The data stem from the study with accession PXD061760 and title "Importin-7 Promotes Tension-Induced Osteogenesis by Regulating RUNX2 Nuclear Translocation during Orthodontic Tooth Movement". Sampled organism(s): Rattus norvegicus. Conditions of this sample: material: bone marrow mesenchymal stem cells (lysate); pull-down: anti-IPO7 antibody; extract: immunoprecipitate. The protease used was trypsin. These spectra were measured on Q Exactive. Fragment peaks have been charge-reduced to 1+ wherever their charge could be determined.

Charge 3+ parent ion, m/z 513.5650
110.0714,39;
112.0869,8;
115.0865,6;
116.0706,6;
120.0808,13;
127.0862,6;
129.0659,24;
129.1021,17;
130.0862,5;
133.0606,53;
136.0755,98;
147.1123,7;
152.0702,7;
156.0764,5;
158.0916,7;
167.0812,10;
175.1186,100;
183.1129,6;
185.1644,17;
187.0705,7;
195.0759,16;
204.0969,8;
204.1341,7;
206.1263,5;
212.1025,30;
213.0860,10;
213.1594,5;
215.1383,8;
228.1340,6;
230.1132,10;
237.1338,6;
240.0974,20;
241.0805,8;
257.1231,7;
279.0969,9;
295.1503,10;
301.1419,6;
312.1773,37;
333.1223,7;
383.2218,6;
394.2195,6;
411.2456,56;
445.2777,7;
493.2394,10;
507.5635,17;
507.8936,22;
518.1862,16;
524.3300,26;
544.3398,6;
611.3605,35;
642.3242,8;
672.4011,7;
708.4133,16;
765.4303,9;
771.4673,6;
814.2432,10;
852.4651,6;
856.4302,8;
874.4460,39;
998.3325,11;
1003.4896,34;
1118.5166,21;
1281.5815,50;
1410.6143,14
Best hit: QEYDESGPSIVHR + a sodium ion in place of a proton (+21.982 Da) (site open)
Confidence: probable, 90%
Neutral mass: 1537.673 Da
Identified fragments:
* 110.0714 = imm H
* 112.0869 = imm R-NH3
* 136.0755 = imm Y
* 158.0916 = y1-NH3
* 175.1186 = y1
* 185.1644 = internal IV-CO
* 206.1263 = y3++
* 213.1594 = internal IV
* 230.1132 = a2
* 237.1338 = internal VH
* 240.0974 = b2-H2O
* 241.0805 = b2-NH3
* 279.0969 = internal YD
* 295.1503 = y2-NH3
* 312.1773 = y2
* 383.2218 = y7++
* 394.2195 = y3-NH3
* 411.2456 = y3
* 493.2394 = y9-H2O++
* 507.5635 = precursor-H2O+++
* 507.8936 = precursor-NH3+++
* 518.1862 = b4-H2O
* 524.3300 = y4
* 611.3605 = y5
* 708.4133 = y6
* 765.4303 = y7
* 814.2432 = b7-NH3
* 852.4651 = y8
* 998.3325 = b9-NH3
* 1003.4896 = y9
* 1118.5166 = y10
* 1281.5815 = y11
* 1410.6143 = y12